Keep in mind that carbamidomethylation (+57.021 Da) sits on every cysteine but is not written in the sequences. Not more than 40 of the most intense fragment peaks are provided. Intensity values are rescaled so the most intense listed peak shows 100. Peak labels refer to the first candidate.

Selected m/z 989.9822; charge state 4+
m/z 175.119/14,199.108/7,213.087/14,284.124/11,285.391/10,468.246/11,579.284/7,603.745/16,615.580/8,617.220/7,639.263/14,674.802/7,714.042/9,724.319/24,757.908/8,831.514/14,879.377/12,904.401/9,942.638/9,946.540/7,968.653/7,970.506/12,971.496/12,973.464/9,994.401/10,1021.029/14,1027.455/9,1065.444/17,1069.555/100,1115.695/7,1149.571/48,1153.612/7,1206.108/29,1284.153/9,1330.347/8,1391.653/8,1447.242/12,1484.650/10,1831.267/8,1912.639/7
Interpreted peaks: 175.119 [y1], 199.108 [int(PT)], 213.087 [int(PD)], 284.124 [b3], 639.263 [b13++], 724.319 [b15++], 879.377 [b9], 970.506 [y16++], 1021.029 [y17++], 1065.444 [b11], 1069.555 [y18++], 1149.571 [y19++], 1206.108 [y20++], 1284.153 [y22++]
Leading candidate: APDAGGCLHADPDLGVLCPTGCQLQEALLQQ(deam)ERPIR
Assignment confidence: 25%
Close rivals: APDAGGCLHADPDLGVLCPTGCQLQEALLQ(deam)QERPIR - 25%; APDAGGCLHADPDLGVLCPTGCQLQ(deam)EALLQQERPIR - 20%; APDAGGCLHADPDLGVLCPTGCQ(deam)LQEALLQQERPIR - 20%
Too few site-determining ions to place the modification firmly.
Source protein: Fibrinogen beta chain (FGB, P02675)
Residues: 89-124

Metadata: The sample under study is from Homo sapiens. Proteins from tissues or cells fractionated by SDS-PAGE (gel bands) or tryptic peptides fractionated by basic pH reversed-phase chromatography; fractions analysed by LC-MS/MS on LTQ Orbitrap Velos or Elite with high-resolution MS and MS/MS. Experimental condition: clinical group: histologically normal; time: adult; material: esophagus; extract: basic reversed-phase peptide fractionation; method: basic reversed-phase fractionation, LTQ Orbitrap Elite; fraction: 22. For digestion, trypsin was used. Fragmentation method: HCD.